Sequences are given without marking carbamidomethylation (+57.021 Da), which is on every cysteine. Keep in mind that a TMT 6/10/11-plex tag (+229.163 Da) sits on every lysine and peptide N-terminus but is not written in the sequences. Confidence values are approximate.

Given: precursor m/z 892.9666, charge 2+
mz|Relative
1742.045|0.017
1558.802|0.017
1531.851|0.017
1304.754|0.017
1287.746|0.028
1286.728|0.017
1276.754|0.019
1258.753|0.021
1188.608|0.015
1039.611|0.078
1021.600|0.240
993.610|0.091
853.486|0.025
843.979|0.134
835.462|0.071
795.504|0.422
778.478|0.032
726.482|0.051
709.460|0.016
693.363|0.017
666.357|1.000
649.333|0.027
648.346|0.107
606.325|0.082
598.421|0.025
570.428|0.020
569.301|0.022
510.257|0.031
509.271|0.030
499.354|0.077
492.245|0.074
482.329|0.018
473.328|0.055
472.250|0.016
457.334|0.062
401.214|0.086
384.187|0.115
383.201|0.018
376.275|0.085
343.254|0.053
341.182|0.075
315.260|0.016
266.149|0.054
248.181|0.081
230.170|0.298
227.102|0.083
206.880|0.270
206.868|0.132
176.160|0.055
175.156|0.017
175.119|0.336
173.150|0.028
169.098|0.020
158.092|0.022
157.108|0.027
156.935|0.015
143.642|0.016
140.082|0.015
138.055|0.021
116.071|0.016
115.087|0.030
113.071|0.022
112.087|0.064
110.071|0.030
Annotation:
m/z 175.119: y1 +R
m/z 401.214: y3 +PE
m/z 472.250: y4 +A
m/z 569.301: y5 +P
m/z 666.357: y6 +P
m/z 343.254: b1 +L
m/z 499.354: b2 +R
m/z 598.421: b3 +V
m/z 726.482: b4 +Q
m/z 157.108: y1-18
m/z 158.092: y1-17
m/z 383.201: y3-18
m/z 384.187: y3-17
m/z 648.346: y6-18
m/z 649.333: y6-17
m/z 1188.608: y11-98
m/z 482.329: b2-17
m/z 709.460: b4-17
m/z 795.504: b5-98
m/z 1021.600: b7-98
m/z 315.260: a1
m/z 570.428: a3
m/z 843.979: parent-98^2
m/z 169.098: internal PA
m/z 227.102: internal PE
m/z 266.149: internal PPA
m/z 492.245: internal PEPPA
m/z 112.087: R-17 immonium
m/z 230.170: tag ion
ID: LRVQS(+79.97)PEPPAPER - 0.99
PTMs: phosphorylation on S5; Calculated mass: 1783.9185 Da; Precursor error: +0.1 ppm; Backbone bonds with an ion: 9 of 12; Precursor neutral mass: 1783.919 Da

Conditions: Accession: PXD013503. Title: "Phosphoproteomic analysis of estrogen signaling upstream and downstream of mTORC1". Source species: Homo sapiens. Experimental condition: strain: MCF-7; material: cells; mixed conditions: estrogen; estrogen plus rapamycin. The mass spectrometer was Q Exactive.